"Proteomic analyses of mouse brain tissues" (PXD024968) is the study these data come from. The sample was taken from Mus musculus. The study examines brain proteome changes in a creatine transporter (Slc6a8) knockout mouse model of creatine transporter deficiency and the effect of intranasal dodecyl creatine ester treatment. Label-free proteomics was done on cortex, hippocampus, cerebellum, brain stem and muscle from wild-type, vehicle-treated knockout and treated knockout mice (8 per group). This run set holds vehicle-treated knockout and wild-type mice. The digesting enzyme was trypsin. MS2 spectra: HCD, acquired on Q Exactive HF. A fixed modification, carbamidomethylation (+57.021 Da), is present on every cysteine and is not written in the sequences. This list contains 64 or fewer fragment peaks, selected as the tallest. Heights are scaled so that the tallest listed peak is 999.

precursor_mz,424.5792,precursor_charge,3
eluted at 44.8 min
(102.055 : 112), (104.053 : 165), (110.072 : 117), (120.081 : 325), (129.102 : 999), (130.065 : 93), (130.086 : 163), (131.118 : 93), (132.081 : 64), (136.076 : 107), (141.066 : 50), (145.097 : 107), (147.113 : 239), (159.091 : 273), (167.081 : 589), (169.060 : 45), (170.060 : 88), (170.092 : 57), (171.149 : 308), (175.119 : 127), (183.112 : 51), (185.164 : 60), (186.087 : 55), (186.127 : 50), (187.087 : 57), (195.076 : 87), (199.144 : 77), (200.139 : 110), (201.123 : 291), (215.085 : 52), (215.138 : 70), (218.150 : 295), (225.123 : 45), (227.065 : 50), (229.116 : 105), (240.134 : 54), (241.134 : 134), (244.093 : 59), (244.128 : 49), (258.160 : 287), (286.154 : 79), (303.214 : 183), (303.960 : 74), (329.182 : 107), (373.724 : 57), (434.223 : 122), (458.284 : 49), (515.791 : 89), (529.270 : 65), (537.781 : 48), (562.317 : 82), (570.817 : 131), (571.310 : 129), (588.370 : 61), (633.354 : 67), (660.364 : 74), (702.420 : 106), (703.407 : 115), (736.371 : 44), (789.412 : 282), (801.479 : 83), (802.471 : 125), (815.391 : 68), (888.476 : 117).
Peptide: LQDLVDKLQ[Deamidated]AK (high)
Mods: deamidation on Q9 | Chemical formula: C56H98N14O19 | Calculated mass: 1270.7133 Da | Precursor mass error: +2.0 ppm | Explained intensity: 35% | Bond coverage: 7 of 10 | Precursor neutral mass: 1270.716 Da
Fragment assignments:
  147.113 y(1)
  218.150 y(2)
  588.370 y(5)
  703.407 y(6)
  802.471 y(7)
  458.284 y(8)(2+)
  515.791 y(9)(2+)
  129.102 y(1)-H2O
  130.086 y(1)-NH3
  200.139 y(2)-H2O
  201.123 y(2)-NH3
  570.817 y(10)-H2O(2+)
  571.310 y(10)-NH3(2+)
  225.123 b(2)-NH3
  329.182 a(3)